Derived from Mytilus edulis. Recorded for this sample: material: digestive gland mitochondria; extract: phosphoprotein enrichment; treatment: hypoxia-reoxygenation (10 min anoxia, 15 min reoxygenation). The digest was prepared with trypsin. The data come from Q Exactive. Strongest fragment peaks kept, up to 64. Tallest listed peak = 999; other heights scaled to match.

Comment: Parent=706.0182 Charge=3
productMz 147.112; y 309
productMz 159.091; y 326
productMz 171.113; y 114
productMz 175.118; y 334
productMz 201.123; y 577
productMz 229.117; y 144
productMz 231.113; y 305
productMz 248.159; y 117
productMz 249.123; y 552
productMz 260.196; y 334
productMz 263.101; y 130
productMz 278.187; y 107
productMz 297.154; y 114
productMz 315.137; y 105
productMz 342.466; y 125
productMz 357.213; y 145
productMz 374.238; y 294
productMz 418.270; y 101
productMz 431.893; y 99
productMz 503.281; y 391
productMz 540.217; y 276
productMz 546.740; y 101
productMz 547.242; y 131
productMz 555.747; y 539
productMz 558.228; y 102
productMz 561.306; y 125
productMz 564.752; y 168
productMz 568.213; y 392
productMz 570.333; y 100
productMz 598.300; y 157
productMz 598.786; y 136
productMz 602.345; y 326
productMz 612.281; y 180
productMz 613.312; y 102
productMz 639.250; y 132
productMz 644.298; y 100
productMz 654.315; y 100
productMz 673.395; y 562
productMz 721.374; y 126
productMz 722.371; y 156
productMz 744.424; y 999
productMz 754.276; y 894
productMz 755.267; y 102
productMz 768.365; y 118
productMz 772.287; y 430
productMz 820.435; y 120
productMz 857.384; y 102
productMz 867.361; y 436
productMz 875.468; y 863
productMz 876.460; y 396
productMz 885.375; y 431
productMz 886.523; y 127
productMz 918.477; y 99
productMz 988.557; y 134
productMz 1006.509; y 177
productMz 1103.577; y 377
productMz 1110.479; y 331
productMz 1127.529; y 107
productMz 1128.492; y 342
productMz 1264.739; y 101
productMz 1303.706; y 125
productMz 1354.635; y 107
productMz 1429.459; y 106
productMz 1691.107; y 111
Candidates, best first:
#1 EFGDHADLKDIMAAVENIK [firm, 99%]
Modified residues: none | Elemental formula: C92H146N24O31S | Calculated monoisotopic mass: 2115.0307 Da | Matched intensity: 66% | Bonds covered: 12 of 18 | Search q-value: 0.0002 | Protein match: Peroxiredoxin-like 2A (MEDL_51587, A0A8S3U1M0) | Position in protein: 151-169 | Protein's organism: Mytilus edulis | Observed mass: 2115.033 Da
Interpreted peaks:
147.112  y1
171.113  internal AV
201.123  internal DL-CO
229.117  internal DL
249.123  a2
260.196  y2
357.213  y3-NH3
374.238  y3
503.281  y4
555.747  b10-H2O 2+
564.752  b10 2+
568.213  b5-H2O
602.345  y5
612.281  b11-H2O 2+
639.250  b6-H2O
673.395  y6
744.424  y7
754.276  b7-H2O
772.287  b7
867.361  b8-H2O
875.468  y8
885.375  b8
988.557  y9
1103.577  y10
1110.479  b10-H2O
1128.492  b10